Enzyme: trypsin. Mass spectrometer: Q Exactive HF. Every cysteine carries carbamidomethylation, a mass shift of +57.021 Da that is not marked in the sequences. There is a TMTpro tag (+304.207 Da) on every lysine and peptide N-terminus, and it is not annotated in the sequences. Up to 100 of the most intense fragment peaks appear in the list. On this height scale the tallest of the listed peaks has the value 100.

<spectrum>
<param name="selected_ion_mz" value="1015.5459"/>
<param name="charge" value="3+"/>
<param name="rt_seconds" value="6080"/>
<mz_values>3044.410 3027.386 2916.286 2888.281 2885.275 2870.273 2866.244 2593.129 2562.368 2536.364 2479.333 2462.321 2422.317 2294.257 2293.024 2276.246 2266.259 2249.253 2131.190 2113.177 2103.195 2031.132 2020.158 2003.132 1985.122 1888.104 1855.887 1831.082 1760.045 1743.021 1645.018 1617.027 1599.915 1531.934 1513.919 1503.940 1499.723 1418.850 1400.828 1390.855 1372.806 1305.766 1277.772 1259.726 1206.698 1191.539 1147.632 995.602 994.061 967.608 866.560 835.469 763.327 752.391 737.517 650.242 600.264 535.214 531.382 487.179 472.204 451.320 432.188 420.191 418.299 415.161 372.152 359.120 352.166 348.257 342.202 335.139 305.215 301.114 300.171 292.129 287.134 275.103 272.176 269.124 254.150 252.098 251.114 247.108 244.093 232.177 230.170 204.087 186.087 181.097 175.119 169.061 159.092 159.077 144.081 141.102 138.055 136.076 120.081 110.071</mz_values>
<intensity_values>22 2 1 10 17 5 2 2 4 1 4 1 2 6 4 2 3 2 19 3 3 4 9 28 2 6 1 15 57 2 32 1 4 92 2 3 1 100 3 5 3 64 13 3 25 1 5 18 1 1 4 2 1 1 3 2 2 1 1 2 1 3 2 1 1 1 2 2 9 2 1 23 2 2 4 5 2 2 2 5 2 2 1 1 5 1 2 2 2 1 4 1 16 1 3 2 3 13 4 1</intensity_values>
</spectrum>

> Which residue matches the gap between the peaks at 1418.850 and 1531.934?
The difference is 113.084, which corresponds to leucine or isoleucine (L/I), residue mass 113.084.

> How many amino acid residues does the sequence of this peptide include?
Residue count: 21.

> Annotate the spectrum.
352.166 y2 +WF; 737.517 b1 +K; 866.560 b2 +E; 995.602 b3 +E; 1206.698 b5 +PN; 1305.766 b6 +V; 1418.850 b7 +L; 1531.934 b8 +L; 1645.018 b9 +L; 1760.045 b10 +D; 1831.082 b11 +A; 1888.104 b12 +G; 2003.132 b13 +D; 2131.190 b14 +Q; 2294.257 b15 +Y; 1147.632 b15++; 2422.317 b16 +Q; 2479.333 b17 +G; 1400.828 b7-H2O; 1513.919 b8-H2O; 1743.021 b10-NH3; 1985.122 b13-H2O; 2113.177 b14-H2O; 2276.246 b15-H2O; 2462.321 b17-NH3; 2562.368 b18-H2O; 967.608 a3; 1277.772 a6; 1390.855 a7; 1503.940 a8; 1617.027 a9; 2103.195 a14; 2266.259 a15; 159.077 internal GT; 186.087 internal QG; 244.093 internal DQ; 269.124 internal QGT-H2O; 272.176 internal IW-CO; 287.134 internal QGT; 292.129 internal QY; 300.171 internal IW; 301.114 internal GDQ; 342.202 internal LLD; 359.120 internal DAGD; 372.152 internal AGDQ; 420.191 internal QYQ; 535.214 internal DQYQ; 120.081 imm. F; 136.076 imm. Y; 159.092 imm. W; 305.215 tag ion

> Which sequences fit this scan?
KEEPNVLLLDAGDQYQGTIWF
Probability correct: 99%